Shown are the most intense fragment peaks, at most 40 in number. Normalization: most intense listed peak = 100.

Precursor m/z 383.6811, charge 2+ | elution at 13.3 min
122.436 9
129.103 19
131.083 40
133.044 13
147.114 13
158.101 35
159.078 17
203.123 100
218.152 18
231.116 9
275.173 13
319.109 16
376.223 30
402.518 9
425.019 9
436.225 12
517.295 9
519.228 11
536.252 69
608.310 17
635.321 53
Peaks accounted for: 147.114 (y1 +K); 218.152 (y2 +A); 275.173 (y3 +G); 376.223 (y4 +T); 536.252 (y5 +C[Carbamidomethyl]); 635.321 (y6 +V); 231.116 (b2 +MV); 129.103 (y1-H2O); 519.228 (y5-NH3); 203.123 (a2); 131.083 (TG-CO internal); 159.078 (TG internal); 319.109 (C[Carbamidomethyl]TG internal); 133.044 (immonium C(cam))
Putative peptide: MVC[Carbamidomethyl]TGAK (99%)
Molecular formula: C30H55N9O10S2
Calculated mass: 765.3513 Da
Bonds covered: 6 of 6
Observed mass: 765.348 Da
Order not shown by the fragments: none

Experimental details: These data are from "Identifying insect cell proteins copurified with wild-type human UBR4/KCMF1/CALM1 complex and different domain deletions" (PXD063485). Organism: Trichoplusia ni. Proteins were cut into peptides with trypsin. Note that the data were acquired on Orbitrap Exploris 480 with HCD fragmentation.